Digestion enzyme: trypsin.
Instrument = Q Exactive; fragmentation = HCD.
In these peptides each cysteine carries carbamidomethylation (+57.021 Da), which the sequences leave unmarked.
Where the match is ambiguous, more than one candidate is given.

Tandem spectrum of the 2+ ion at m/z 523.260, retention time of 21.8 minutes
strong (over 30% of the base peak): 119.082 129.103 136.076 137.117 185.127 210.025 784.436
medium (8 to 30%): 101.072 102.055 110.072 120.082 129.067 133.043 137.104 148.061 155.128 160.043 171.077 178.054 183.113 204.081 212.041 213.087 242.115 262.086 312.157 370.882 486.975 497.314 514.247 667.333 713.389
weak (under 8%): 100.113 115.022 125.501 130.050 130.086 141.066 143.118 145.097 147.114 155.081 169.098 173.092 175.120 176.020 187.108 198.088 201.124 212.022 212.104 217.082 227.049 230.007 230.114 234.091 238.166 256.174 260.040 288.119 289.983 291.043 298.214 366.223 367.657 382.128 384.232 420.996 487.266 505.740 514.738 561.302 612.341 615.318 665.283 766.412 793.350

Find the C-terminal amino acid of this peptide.
Lysine [K].

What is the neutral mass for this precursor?
1044.505 Da, found by subtracting 1.00728 from the m/z and multiplying the difference by 2.

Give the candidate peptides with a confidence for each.
#1 TCATDLQTK(+8)	0.99

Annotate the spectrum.
Q immonium at 101.072 | C(cam) immonium at 133.043 | y1-H2O+ at 137.117 | y1+ at 155.128 | a2+ at 234.091 | y2-H2O+ at 238.166 | y2+ at 256.174 | b2+ at 262.086 | y3-H2O+ at 366.223 | y3+ at 384.232 | y4+ at 497.314 | p-H2O++ at 514.247 | p-NH3++ at 514.738 | y5+ at 612.341 | y6+ at 713.389 | y7-H2O+ at 766.412 | y7+ at 784.436

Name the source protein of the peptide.
3'(2'),5'-bisphosphate nucleotidase 1 (BPNT1, O95861, Homo sapiens), residues 41 to 49.

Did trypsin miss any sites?
No missed cleavages.